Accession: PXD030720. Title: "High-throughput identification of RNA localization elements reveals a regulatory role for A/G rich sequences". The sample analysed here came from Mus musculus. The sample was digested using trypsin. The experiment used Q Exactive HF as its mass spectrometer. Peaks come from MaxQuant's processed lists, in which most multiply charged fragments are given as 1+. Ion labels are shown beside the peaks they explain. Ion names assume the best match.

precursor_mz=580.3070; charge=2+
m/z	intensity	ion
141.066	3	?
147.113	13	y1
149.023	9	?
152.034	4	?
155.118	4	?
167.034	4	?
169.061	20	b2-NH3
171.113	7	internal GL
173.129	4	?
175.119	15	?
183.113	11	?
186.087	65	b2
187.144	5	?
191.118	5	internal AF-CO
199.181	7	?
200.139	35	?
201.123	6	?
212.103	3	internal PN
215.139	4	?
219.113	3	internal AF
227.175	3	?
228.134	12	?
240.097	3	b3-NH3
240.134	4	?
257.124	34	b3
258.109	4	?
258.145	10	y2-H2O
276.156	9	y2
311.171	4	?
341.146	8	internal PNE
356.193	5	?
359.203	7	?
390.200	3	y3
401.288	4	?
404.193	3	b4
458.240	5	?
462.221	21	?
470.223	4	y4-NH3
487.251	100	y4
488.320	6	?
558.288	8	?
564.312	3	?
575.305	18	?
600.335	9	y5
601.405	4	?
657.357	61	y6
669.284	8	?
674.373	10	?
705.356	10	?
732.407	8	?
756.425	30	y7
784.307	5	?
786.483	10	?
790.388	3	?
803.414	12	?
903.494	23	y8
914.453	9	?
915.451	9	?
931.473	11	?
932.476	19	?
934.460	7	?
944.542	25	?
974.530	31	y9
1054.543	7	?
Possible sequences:
1. GQAFVGLPNEK 99%
PTMs: none; Elemental formula: C52H82N14O16; Theoretical neutral mass: 1158.6033 Da; Precursor mass error: -3.3 ppm; Backbone bonds with an ion: 9 of 10; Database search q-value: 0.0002; Protein's organism: Mus musculus